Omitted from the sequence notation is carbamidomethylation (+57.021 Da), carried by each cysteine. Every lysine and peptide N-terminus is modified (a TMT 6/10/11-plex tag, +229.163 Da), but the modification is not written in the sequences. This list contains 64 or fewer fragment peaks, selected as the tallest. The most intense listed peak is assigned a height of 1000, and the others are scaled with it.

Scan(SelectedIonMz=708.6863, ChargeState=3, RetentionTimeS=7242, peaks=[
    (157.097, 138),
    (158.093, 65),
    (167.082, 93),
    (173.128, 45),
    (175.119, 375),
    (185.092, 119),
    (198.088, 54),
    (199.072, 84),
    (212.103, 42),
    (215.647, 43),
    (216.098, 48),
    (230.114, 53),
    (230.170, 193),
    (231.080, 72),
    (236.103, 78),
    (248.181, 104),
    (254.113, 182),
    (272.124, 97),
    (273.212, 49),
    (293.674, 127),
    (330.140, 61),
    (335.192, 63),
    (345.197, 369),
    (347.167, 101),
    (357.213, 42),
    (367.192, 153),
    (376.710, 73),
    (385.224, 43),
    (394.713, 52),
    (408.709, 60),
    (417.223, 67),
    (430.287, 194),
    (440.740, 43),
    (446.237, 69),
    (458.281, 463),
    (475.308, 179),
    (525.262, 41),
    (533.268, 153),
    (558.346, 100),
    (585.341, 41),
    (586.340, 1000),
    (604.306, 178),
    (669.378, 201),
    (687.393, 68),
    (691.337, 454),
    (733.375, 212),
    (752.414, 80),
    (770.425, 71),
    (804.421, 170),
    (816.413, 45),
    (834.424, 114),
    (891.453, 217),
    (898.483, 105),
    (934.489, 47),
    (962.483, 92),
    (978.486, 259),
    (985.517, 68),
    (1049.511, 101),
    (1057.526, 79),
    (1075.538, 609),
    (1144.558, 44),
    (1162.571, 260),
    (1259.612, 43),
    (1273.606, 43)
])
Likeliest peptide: DIQM(ox)TQSPSSLSASVGDR
ID confidence: 99%
Precursor mass error: +0.1 ppm; Explained intensity: 82%; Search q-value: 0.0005; Specificity: one end was not made by the enzyme
Matched peaks:
y1: 175.12
y3: 347.17
y4: 446.24
y5: 533.27
y6: 604.31
y7: 691.34
y8: 804.42
y9: 891.45
y10: 978.49
y11: 1075.54
y12: 1162.57
b1: 345.20
b2: 458.28
b3: 586.34
b4: 733.38
b5: 834.42
b6: 962.48
b7: 1049.51
y1-NH3: 158.09
y3-NH3: 330.14
y11-H2O: 1057.53
y12-H2O: 1144.56
y13-NH3: 1273.61
b4-CH4SO: 669.38
b5-CH4SO: 770.43
b5-H2O: 816.41
b6-CH4SO: 898.48
b7-CH4SO: 985.52
a2: 430.29
a3: 558.35
a6: 934.49
int VG: 157.10
int SP-H2O: 167.08
int SP: 185.09
int QS-H2O: 198.09
int TQ-H2O: 212.10
int QS: 216.10
int TQ: 230.11
int SPS-H2O: 254.11
int SPS: 272.12
cleaved tag: 230.17

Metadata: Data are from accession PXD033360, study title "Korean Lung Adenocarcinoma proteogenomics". Source species: Homo sapiens. Sample conditions: material: lung tissue; clinical group: never-smoker lung adenocarcinoma without EGFR or ALK alteration; extract: tryptic peptides, high-pH reversed-phase fraction, global proteome; fraction: 22. Proteolytic enzyme: trypsin. The measurements used Q Exactive as the mass spectrometer and HCD for fragmentation.